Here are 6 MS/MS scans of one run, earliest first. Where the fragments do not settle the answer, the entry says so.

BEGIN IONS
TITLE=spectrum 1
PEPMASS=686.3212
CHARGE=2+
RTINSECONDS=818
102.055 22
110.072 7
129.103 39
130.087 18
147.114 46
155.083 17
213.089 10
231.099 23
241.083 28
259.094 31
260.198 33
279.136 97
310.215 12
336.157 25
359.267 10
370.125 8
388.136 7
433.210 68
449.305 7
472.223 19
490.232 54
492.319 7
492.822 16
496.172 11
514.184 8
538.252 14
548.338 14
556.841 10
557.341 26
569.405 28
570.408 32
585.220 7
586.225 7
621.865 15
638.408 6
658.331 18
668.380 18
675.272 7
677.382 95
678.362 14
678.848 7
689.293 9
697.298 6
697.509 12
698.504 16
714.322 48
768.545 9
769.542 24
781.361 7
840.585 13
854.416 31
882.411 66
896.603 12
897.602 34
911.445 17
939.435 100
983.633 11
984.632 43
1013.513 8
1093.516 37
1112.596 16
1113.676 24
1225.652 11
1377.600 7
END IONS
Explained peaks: 279.136 (y2 +PY), 336.157 (y3 +G), 433.210 (y4 +P), 490.232 (y5 +G), 658.331 (y7 +PA), 714.322 (b6), 882.411 (b8 +PA), 939.435 (b9 +G), 1093.516 (b11 +PG), 697.298 (b6-NH3), 538.252 (b11-H2O++), 854.416 (a8), 102.055 (Imm-E)
Hits: {"RQEEGNPAGPGPY": "80%"}

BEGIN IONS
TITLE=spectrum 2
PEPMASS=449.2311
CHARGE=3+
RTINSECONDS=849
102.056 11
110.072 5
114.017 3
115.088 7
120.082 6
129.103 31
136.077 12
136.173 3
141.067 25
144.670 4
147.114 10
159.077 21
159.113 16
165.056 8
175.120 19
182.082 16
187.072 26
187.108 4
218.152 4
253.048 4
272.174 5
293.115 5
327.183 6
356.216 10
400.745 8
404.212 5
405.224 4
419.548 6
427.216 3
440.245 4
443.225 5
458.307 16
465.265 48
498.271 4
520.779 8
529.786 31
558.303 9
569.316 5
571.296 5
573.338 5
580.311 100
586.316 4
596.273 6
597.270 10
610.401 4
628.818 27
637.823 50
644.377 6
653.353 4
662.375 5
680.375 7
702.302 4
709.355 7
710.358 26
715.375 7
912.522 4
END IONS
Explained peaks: 175.120 (y1 +R), 458.307 (y4 +ALV), 573.338 (y5 +D), 644.377 (y6 +A), 400.745 (y7++ +R), 465.265 (y8++ +E), 529.786 (y9++ +E), 580.311 (y10++ +T), 637.823 (y11++ +D), 187.072 (b2 +AD), 702.302 (b6), 520.779 (y9-H2O++), 571.296 (y10-H2O++), 628.818 (y11-H2O++), 159.077 (a2), 443.225 (precursor-H2O+++), 102.056 (Imm-E)
Hits: {"ADTEERADALVR": "99%"}

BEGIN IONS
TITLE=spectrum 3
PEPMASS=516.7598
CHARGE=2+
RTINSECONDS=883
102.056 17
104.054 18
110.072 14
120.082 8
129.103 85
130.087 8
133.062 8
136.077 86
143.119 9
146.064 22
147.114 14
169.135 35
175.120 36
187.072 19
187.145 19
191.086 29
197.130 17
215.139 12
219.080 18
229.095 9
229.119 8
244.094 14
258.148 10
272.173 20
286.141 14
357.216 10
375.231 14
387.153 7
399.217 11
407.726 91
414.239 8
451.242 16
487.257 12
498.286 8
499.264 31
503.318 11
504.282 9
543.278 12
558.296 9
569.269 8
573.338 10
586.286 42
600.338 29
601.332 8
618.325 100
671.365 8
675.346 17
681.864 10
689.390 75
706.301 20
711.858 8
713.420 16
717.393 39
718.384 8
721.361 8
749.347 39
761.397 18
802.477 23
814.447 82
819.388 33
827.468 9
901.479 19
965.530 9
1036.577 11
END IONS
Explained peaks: 175.120 (y1 +R), 504.282 (y4 +EVT), 618.325 (y5 +N), 717.393 (y6 +V), 814.447 (y7 +P), 407.726 (y7++), 901.479 (y8 +S), 451.242 (y8++), 219.080 (b2 +MS), 487.257 (y4-NH3), 399.217 (y7-NH3++), 191.086 (a2), 102.056 (Imm-E), 104.054 (Imm-M)
Hits: {"MSPVNEVTR": "90%"}

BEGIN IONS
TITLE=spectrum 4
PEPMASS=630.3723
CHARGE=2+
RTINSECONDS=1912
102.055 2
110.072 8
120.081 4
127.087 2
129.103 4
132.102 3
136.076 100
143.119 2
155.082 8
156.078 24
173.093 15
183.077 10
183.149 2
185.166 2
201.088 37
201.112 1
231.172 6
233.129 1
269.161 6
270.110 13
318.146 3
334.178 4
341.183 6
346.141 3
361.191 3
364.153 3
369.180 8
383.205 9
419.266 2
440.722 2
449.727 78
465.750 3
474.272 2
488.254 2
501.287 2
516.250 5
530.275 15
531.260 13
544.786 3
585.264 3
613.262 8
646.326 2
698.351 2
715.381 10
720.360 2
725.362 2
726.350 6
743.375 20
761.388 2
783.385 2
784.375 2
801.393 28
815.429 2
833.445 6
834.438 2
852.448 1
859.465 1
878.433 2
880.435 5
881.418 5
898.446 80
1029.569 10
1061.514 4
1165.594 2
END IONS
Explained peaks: 132.102 (y1 +L), 231.172 (y2 +V), 334.178 (b3 +LGY), 833.445 (b7), 465.750 (b8++ +P), 1029.569 (b9 +V), 815.429 (b7-H2O), 143.119 (a2), 102.055 (Imm-E), 136.076 (Imm-Y)
Hits: {"LGYLEKEPVVL": "45%"}

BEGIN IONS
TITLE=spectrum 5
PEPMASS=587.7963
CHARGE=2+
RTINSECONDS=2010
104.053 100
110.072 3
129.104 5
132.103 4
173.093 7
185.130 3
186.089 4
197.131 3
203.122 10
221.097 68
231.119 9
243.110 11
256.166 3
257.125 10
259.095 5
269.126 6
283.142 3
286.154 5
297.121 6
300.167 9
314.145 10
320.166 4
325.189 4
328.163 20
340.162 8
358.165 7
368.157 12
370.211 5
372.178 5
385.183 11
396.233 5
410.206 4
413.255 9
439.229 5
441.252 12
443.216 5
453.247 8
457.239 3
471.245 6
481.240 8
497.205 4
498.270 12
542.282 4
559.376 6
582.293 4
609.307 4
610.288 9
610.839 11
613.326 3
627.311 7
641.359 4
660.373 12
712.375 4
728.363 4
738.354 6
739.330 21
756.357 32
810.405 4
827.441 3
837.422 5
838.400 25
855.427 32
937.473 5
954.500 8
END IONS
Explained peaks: 221.097 (y2 +MA), 320.166 (y3 +V), 243.110 (b3 +AGN), 314.145 (b4 +A), 385.183 (b5 +A), 498.270 (b6 +L), 627.311 (b7 +E), 756.357 (b8 +E), 855.427 (b9 +V), 954.500 (b10 +V), 297.121 (b4-NH3), 368.157 (b5-NH3), 481.240 (b6-NH3), 609.307 (b7-H2O), 610.288 (b7-NH3), 738.354 (b8-H2O), 739.330 (b8-NH3), 837.422 (b9-H2O), 838.400 (b9-NH3), 937.473 (b10-NH3), 286.154 (a4), 728.363 (a8), 185.130 (internal AL), 186.089 (internal NA), 203.122 (internal VM-CO), 231.119 (internal VM), 256.166 (internal AAL), 257.125 (internal NAA), 259.095 (internal EE), 358.165 (internal EEV), 370.211 (internal NAAL), 372.178 (internal LEE), 443.216 (internal ALEE), 471.245 (internal LEEV), 104.053 (Imm-M)
Hits: {"AGNAALEEVVMA": "50%", "AGNAAIEEVVMA": "50%"}

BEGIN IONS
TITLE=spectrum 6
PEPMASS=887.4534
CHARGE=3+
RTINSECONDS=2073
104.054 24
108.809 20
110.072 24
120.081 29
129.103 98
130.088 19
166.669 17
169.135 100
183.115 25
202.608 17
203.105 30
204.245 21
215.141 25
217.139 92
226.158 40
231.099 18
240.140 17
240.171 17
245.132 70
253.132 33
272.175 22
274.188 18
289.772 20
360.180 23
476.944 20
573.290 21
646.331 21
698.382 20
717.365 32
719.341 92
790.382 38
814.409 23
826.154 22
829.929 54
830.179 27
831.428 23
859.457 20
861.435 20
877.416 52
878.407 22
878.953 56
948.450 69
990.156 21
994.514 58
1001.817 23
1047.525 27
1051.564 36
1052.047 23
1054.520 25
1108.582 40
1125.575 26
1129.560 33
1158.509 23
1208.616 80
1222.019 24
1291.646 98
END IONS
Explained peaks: 719.341 (y7), 360.180 (y7++), 790.382 (y8 +A), 877.416 (y9 +S), 948.450 (y10 +A), 1047.525 (y11 +V), 1291.646 (y13 +PF), 646.331 (y13++), 994.514 (y20++), 1108.582 (y22++ +DL), 1208.616 (y24++ +AE), 245.132 (b2 +LM), 129.103 (y1-H2O), 130.088 (y1-NH3), 217.139 (a2), 226.158 (internal PK), 104.054 (Imm-M), 120.081 (Imm-F)
Hits: {"LMAEDLGVDTPKVPFVASAPEAMSGK": "90%"}

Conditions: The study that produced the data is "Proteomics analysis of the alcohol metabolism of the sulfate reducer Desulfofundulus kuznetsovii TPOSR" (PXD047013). The sample was obtained from Desulfofundulus sp. TPOSR. Sample details: strain: TPOSR (DSM 110707); genome: GCF_011393055.1; material: cells; treatment: methanol (20 mM) as electron donor; time: mid-exponential phase. Digestion protease: trypsin. MS/MS on Orbitrap Exploris 480, fragmentation by HCD.